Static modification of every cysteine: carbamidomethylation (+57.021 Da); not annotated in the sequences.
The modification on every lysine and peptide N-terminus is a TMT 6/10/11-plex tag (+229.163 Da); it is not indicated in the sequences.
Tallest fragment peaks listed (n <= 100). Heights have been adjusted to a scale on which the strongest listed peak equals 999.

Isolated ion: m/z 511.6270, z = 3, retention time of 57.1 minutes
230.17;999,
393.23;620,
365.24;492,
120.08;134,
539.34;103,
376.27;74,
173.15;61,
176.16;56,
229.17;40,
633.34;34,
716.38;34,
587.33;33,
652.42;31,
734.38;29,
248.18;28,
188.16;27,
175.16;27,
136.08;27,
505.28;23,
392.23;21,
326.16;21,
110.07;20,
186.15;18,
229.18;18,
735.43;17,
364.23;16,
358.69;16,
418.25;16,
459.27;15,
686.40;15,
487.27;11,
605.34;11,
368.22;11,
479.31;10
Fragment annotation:
376.27 → y1
539.34 → y2
652.42 → y3
418.25 → b2
505.28 → b3
633.34 → b4
734.38 → b5
487.27 → b3-H2O
716.38 → b5-H2O
605.34 → a4
120.08 → imm. F
136.08 → imm. Y
230.17 → cleaved tag
Ranking: {"STSQTFIYK": "99%"}
Modifications: only the fixed ones
Precursor error: -3.9 ppm
Share of listed intensity explained: 49%
Protein's organism: Mus musculus

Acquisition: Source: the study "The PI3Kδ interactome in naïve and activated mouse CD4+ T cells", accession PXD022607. organism=Mus musculus. Sample details: material: CD4+ T cell blasts; extract: streptavidin affinity purification; mixed: p110δ-AviTag vs control pull-down, unstimulated vs TCR-stimulated. The proteins were cleaved with trypsin. Fragment spectra were generated by HCD and measured on Q Exactive Plus.